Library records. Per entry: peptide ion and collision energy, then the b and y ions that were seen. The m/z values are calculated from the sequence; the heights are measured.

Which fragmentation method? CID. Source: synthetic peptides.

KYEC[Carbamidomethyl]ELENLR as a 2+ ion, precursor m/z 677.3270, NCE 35
{288.20, 40} "y2"
{292.17, 100} "b2"
{402.25, 260} "y3"
{421.21, 100} "b3"
{467.23, 50} "y7++"
{531.29, 280} "y4"
{533.73, 20} "b8++"
{581.24, 40} "b4"
{590.27, 20} "b9++"
{613.28, 110} "y9++"
{644.37, 340} "y5"
{710.28, 70} "b5"
{773.42, 210} "y6"
{823.37, 60} "b6"
{933.45, 770} "y7"
{952.41, 190} "b7"
{1062.49, 1000} "y8"
{1066.45, 50} "b8"
{1179.54, 70} "b9"
{1225.55, 980} "y9"

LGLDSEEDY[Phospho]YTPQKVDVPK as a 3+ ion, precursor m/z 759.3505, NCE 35
{244.17, 70} "y2"
{284.20, 30} "b3"
{343.23, 130} "y3"
{399.22, 140} "b4"
{455.77, 180} "y8++"
{458.26, 50} "y4"
{486.26, 30} "b5"
{506.30, 20} "y9++"
{557.33, 50} "y5"
{587.83, 30} "y10++"
{615.30, 40} "b6"
{685.42, 60} "y6"
{709.34, 170} "y11++"
{744.34, 90} "b7"
{766.86, 30} "y12++"
{813.48, 20} "y7"
{831.38, 70} "y13++"
{859.37, 60} "b8"
{860.36, 30} "b14++"
{895.90, 180} "y14++"
{909.90, 30} "b15++"
{910.54, 150} "y8"
{939.41, 870} "y15++"
{967.41, 110} "b16++"
{996.93, 1000} "y16++"
{1011.58, 40} "y9"
{1016.94, 90} "b17++"
{1053.47, 230} "y17++"
{1065.47, 20} "b18++"
{1081.98, 510} "y18++"
{1102.40, 30} "b9"
{1174.65, 20} "y10"
{1265.46, 30} "b10"
{1366.51, 50} "b11"

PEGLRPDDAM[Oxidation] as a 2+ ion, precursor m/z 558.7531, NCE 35
{166.05, 148} "y1"
{227.10, 295} "b2"
{237.09, 148} "y2"
{284.12, 131} "b3"
{352.12, 246} "y3"
{383.20, 98} "b7++"
{397.21, 131} "b4"
{417.19, 16} "y7++"
{440.71, 279} "b8++"
{445.71, 49} "y8++"
{467.14, 115} "y4"
{476.23, 771} "b9++"
{510.23, 98} "y9++"
{553.31, 197} "b5"
{564.20, 16} "y5"
{720.30, 344} "y6"
{765.39, 410} "b7"
{833.38, 98} "y7"
{880.42, 541} "b8"
{890.40, 1000} "y8"
{951.45, 639} "b9"
{1019.45, 180} "y9"

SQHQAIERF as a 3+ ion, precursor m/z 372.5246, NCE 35
{166.09, 40} "y1"
{216.10, 50} "b2"
{241.11, 20} "b4++"
{276.63, 130} "b5++"
{282.66, 100} "y4++"
{318.18, 40} "y5++"
{322.19, 50} "y2"
{333.17, 110} "b6++"
{353.16, 50} "b3"
{382.21, 10} "y6++"
{451.23, 1000} "y3"
{475.74, 60} "b8++"
{481.22, 20} "b4"
{514.77, 40} "y8++"
{552.25, 130} "b5"
{564.31, 240} "y4"
{635.35, 30} "y5"

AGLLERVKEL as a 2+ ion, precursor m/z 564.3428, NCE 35
{242.15, 80} "b3"
{261.14, 20} "y2"
{355.23, 20} "b4"
{389.24, 60} "y3"
{434.27, 30} "b8++"
{443.77, 90} "y7++"
{484.28, 70} "b5"
{488.31, 30} "y4"
{498.80, 1000} "b9++"
{500.31, 100} "y8++"
{528.82, 90} "y9++"
{640.38, 70} "b6"
{644.41, 100} "y5"
{739.45, 170} "b7"
{773.45, 190} "y6"
{867.54, 330} "b8"
{886.54, 100} "y7"

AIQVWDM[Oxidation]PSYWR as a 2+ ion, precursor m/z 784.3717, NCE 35
{313.19, 300} "b3"
{361.20, 240} "y2"
{412.26, 270} "b4"
{485.71, 30} "y7++"
{524.26, 130} "y3"
{578.75, 30} "y8++"
{598.33, 230} "b5"
{611.29, 30} "y4"
{628.28, 20} "y9++"
{692.31, 600} "y10++"
{708.35, 930} "y5"
{713.36, 150} "b6"
{748.85, 30} "y11++"
{855.38, 350} "y6"
{860.40, 480} "b7"
{957.45, 20} "b8"
{970.41, 640} "y7"
{1044.48, 80} "b9"
{1156.49, 1000} "y8"
{1207.55, 210} "b10"
{1255.56, 420} "y9"
{1383.61, 40} "y10"
{1393.62, 100} "b11"

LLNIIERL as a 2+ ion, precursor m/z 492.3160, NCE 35
{227.18, 290} "b2"
{288.20, 100} "y2"
{341.22, 230} "b3"
{379.23, 110} "y6++"
{417.25, 310} "y3"
{426.77, 820} "b7++"
{435.77, 180} "y7++"
{454.30, 360} "b4"
{530.33, 760} "y4"
{567.39, 140} "b5"
{643.41, 190} "y5"
{696.43, 50} "b6"
{757.46, 1000} "y6"
{852.53, 180} "b7"
{870.54, 30} "y7"

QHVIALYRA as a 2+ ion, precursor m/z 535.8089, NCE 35
{246.16, 100} "y2"
{266.12, 110} "b2"
{365.19, 320} "b3"
{409.22, 490} "y3"
{413.23, 20} "b7++"
{471.78, 160} "y8++"
{478.28, 160} "b4"
{491.29, 410} "b8++"
{522.30, 340} "y4"
{549.31, 30} "b5"
{593.34, 1000} "y5"
{662.40, 50} "b6"
{706.42, 930} "y6"
{805.49, 730} "y7"
{825.46, 20} "b7"

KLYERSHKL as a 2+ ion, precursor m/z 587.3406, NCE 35
{242.19, 20} "b2"
{260.20, 60} "y2"
{397.26, 20} "y3"
{457.75, 140} "b7++"
{466.75, 100} "y7++"
{484.29, 20} "y4"
{521.79, 1000} "b8++"
{523.29, 200} "y8++"
{640.39, 60} "y5"
{690.39, 40} "b5"
{769.43, 50} "y6"
{777.43, 20} "b6"
{914.48, 180} "b7"
{932.49, 230} "y7"
{1045.58, 60} "y8"

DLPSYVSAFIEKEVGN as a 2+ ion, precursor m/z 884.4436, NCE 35
{289.15, 30} "y3"
{418.19, 20} "y4"
{546.29, 110} "y5"
{576.27, 20} "b5"
{675.33, 390} "b6"
{740.37, 600} "b13++"
{762.37, 100} "b7"
{770.39, 1000} "y14++"
{788.41, 150} "y7"
{789.91, 700} "b14++"
{818.42, 490} "b15++"
{826.93, 30} "y15++"
{833.40, 80} "b8"
{935.48, 190} "y8"
{980.47, 120} "b9"
{1006.52, 80} "y9"
{1093.56, 370} "b10"
{1192.62, 100} "y11"
{1222.60, 110} "b11"
{1350.69, 70} "b12"
{1355.68, 20} "y12"
{1479.74, 250} "b13"
{1539.77, 20} "y14"
{1578.81, 170} "b14"
{1635.83, 20} "b15"

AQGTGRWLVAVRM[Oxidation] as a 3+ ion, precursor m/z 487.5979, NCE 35
{166.05, 24} "y1"
{200.10, 133} "b2"
{246.63, 12} "y4++"
{257.12, 12} "b3"
{296.17, 48} "y5++"
{322.15, 24} "y2"
{352.71, 24} "y6++"
{358.17, 12} "b4"
{379.19, 12} "b7++"
{421.22, 169} "y3"
{435.73, 193} "b8++"
{445.75, 12} "y7++"
{492.26, 72} "y4"
{520.79, 72} "b10++"
{552.31, 84} "y9++"
{570.32, 12} "b11++"
{571.29, 24} "b6"
{591.33, 229} "y5"
{602.83, 96} "y10++"
{631.35, 1000} "y11++"
{648.37, 36} "b12++"
{704.41, 24} "y6"
{757.37, 12} "b7"
{870.46, 36} "b8"

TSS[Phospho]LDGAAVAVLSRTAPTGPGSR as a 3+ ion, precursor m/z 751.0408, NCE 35
{262.15, 10} "y2"
{336.18, 80} "y7++"
{356.09, 30} "b3"
{371.70, 70} "y8++"
{416.23, 30} "y4"
{422.22, 20} "y9++"
{469.17, 30} "b4"
{473.25, 40} "y5"
{500.27, 60} "y10++"
{543.79, 110} "y11++"
{574.29, 40} "y6"
{584.20, 130} "b5"
{600.33, 210} "y12++"
{641.22, 60} "b6"
{649.86, 160} "y13++"
{671.35, 640} "y7"
{685.38, 720} "y14++"
{712.25, 660} "b7"
{734.92, 250} "y15++"
{742.38, 50} "y8"
{755.37, 10} "b15++"
{770.43, 340} "y16++"
{783.29, 30} "b8"
{790.89, 80} "b16++"
{805.95, 160} "y17++"
{834.46, 360} "y18++"
{839.41, 30} "b17++"
{843.43, 90} "y9"
{882.36, 30} "b9"
{889.94, 30} "b18++"
{891.98, 1000} "y19++"
{918.45, 40} "b19++"
{948.52, 170} "y20++"
{953.40, 50} "b10"
{966.97, 30} "b20++"
{995.49, 40} "b21++"
{999.53, 30} "y10"
{1032.02, 160} "y21++"
{1039.00, 30} "b22++"
{1052.47, 30} "b11"
{1075.53, 30} "y22++"
{1086.57, 10} "y11"
{1165.55, 10} "b12"

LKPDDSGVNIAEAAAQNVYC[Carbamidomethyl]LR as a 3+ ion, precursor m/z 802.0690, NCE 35
{242.19, 40} "b2"
{288.20, 110} "y2"
{357.18, 10} "b7++"
{448.23, 530} "y3"
{454.27, 30} "b4"
{476.74, 40} "y7++"
{512.26, 40} "y8++"
{520.27, 10} "b10++"
{547.77, 20} "y9++"
{555.79, 30} "b11++"
{569.29, 50} "b5"
{583.29, 50} "y10++"
{611.30, 1000} "y4"
{620.31, 50} "b12++"
{647.81, 40} "y11++"
{655.83, 80} "b13++"
{656.33, 60} "b6"
{683.33, 60} "y12++"
{691.35, 160} "b14++"
{710.37, 260} "y5"
{713.35, 50} "b7"
{726.87, 210} "b15++"
{739.87, 30} "y13++"
{790.90, 460} "b16++"
{812.41, 40} "b8"
{824.41, 530} "y6"
{847.92, 220} "b17++"
{874.94, 20} "y16++"
{897.46, 610} "b18++"
{918.46, 30} "y17++"
{926.46, 50} "b9"
{952.47, 480} "y7"
{975.97, 10} "y18++"
{978.99, 320} "b19++"
{1023.50, 340} "y8"
{1033.48, 20} "y19++"
{1039.54, 60} "b10"
{1059.00, 240} "b20++"
{1082.01, 230} "y20++"
{1094.54, 140} "y9"
{1110.58, 40} "b11"
{1115.54, 400} "b21++"
{1146.06, 10} "y21++"
{1165.58, 70} "y10"
{1239.62, 40} "b12"
{1294.62, 20} "y11"
{1310.66, 30} "b13"
{1365.66, 20} "y12"
{1381.70, 40} "b14"
{1452.73, 40} "b15"